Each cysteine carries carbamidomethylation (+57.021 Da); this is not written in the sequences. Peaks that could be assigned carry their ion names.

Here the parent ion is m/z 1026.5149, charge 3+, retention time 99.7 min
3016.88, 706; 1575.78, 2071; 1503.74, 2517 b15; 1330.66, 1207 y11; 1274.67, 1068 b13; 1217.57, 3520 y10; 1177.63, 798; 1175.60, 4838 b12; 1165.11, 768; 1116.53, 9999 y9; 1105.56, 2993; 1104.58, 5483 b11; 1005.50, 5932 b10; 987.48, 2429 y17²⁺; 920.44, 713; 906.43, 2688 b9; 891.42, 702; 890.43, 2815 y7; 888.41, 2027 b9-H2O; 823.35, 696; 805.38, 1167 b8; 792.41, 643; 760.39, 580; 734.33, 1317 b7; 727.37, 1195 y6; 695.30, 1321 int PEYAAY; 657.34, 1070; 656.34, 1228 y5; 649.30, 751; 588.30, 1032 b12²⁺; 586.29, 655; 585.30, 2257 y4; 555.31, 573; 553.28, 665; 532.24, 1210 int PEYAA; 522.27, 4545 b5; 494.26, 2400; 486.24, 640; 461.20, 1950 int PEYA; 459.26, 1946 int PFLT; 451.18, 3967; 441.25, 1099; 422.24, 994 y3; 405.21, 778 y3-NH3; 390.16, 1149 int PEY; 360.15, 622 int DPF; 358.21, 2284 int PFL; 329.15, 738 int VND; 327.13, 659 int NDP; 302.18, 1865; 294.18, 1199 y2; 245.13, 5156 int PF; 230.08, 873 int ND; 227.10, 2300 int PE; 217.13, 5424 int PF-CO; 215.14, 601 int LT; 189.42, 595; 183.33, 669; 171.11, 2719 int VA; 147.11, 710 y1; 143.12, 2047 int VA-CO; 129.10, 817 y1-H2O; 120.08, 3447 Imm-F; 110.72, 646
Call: AALEHPDATVVAVNDPFLTPEYAAYQFK
Match confidence: 99%
Chemical formula: C143H209N33O43; Intensity explained: 79%; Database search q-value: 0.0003; Measured neutral mass: 3076.523 Da; Stretches of unproven order: A1-H5, P6-D7, N14-D15, P16-F17, P20-E21

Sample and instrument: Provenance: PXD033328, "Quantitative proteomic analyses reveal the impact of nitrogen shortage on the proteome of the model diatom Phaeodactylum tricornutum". The sample was sourced from Phaeodactylum tricornutum. The study provides a reference proteome of the model diatom Phaeodactylum tricornutum under nitrogen shortage. Cells were grown for 7 days in triplicate flasks in nitrogen-rich (10N10P) or nitrate-free (00N10P) artificial seawater medium, and proteomes were compared by label-free quantitative proteomics. Sample details: strain: Pt1 CCMP2561; material: cells; time: 7 days. Digestion was done with trypsin. The fragmentation method was HCD, and the measurements were made on Q Exactive HF.